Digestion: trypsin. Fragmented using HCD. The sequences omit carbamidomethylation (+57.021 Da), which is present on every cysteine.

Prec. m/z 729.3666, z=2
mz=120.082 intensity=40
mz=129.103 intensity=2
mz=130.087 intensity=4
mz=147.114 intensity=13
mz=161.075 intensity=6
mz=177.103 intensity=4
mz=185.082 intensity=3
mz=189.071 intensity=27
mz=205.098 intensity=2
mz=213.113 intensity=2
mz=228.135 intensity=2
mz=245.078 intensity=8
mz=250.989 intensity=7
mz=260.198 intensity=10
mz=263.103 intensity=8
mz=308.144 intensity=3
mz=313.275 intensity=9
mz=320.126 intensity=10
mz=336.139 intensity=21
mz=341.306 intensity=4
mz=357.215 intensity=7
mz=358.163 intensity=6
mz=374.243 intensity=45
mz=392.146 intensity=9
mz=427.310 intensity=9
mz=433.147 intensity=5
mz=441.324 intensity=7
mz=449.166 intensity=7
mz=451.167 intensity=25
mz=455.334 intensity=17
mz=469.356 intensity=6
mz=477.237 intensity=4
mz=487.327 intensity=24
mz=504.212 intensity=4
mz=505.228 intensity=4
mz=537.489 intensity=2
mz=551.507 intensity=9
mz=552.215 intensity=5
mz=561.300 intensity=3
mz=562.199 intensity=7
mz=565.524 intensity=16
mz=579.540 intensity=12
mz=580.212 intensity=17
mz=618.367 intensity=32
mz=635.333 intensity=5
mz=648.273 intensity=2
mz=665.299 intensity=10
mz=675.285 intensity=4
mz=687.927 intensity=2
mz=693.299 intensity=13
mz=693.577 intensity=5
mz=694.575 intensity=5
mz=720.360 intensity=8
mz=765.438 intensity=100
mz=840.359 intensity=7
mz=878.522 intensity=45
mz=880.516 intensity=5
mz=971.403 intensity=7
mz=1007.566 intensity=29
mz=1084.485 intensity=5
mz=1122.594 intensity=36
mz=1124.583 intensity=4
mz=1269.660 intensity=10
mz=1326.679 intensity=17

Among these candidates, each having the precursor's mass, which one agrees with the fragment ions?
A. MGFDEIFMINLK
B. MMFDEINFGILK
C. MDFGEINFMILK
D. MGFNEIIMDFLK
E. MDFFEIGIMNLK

Answer A: MGFDEIFMINLK. In terms of matched b and y ions, the counts are 20 for A, 3 for B, 9 for C, 8 for D and 7 for E.

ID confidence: 99%
Annotation:
- imm F, 120.082
- y1-H2O, 129.103
- y1-NH3, 130.087
- y1, 147.114
- a2, 161.075
- int. GF-CO, 177.103
- b2, 189.071
- int. GF, 205.098
- int. IN, 228.135
- int. DE, 245.078
- y2, 260.198
- int. FD, 263.103
- a3, 308.144
- int. GFD, 320.126
- b3, 336.139
- y3-NH3, 357.215
- int. DEI, 358.163
- y3, 374.243
- int. FDE, 392.146
- int. GFDE, 449.166
- b4, 451.167
- y4, 487.327
- a5, 552.215
- b5-H2O, 562.199
- b5, 580.212
- y5, 618.367
- y10²⁺, 635.333
- a6, 665.299
- b6-H2O, 675.285
- b6, 693.299
- parent-H2O²⁺, 720.360
- y6, 765.438
- b7, 840.359
- y7, 878.522
- b8, 971.403
- y8, 1007.566
- b9, 1084.485
- y9, 1122.594
- y10, 1269.660
- y11, 1326.679